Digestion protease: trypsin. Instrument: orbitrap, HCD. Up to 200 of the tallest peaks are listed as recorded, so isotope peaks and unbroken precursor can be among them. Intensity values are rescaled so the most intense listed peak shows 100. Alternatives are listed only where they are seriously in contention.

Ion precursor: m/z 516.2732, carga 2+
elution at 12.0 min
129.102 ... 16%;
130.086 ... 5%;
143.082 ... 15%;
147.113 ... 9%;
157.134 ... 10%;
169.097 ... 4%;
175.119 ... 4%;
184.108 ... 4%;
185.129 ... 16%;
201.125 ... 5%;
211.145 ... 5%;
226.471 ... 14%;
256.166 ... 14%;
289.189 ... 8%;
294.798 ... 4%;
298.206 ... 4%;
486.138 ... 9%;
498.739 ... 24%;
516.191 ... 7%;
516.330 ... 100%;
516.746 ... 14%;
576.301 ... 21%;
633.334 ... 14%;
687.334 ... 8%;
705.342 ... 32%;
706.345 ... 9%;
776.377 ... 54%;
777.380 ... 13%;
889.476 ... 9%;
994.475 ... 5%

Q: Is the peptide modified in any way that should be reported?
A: The answer is no.

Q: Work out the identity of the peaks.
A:
y1-H2O+ 129.102
y1-NH3+ 130.086
b2+ 143.082
y1+ 147.113
AL-CO internal 157.134
AL internal 185.129
y2-NH3+ 201.125
b3+ 256.166
y3+ 289.189
y6+ 576.301
y7-H2O+ 687.334
y7+ 705.342
y7+ isotope 706.345
y8+ 776.377
y8+ isotope 777.380
y9+ 889.476

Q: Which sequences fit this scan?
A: AALAESAEAAK
How sure: 99%
Lower-ranked matches: nothing close

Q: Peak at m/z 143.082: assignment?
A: Assignment for m/z 143.082: b2+, i.e. the first 2 residues (AA), charge 1+.